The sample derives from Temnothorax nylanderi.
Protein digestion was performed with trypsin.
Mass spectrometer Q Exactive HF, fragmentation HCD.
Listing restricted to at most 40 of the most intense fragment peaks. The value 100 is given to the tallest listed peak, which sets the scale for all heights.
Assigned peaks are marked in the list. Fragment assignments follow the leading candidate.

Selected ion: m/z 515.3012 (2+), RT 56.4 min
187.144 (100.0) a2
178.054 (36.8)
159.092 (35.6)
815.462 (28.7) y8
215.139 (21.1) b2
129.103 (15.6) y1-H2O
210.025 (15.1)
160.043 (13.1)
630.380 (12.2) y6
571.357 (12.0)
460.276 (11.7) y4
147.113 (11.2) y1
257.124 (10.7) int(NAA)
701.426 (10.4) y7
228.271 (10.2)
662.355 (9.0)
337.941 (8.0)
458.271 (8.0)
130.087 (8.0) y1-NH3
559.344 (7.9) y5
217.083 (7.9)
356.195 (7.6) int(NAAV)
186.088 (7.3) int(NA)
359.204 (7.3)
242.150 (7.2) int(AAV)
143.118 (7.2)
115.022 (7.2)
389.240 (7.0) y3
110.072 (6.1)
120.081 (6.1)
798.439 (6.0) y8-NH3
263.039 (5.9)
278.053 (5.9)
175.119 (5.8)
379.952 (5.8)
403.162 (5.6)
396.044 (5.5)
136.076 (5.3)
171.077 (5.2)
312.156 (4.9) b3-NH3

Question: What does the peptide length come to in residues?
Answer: 10 amino acid residues.

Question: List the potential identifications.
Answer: TLNAAVALEK (confidence 99%)

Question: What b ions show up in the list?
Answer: b2.

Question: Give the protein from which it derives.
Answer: Galactokinase-like isoform X1 (LOC112456153, A0A6J1PWQ0, Temnothorax curvispinosus), residues 288 to 297 (not unique: other genes encoding it, 1).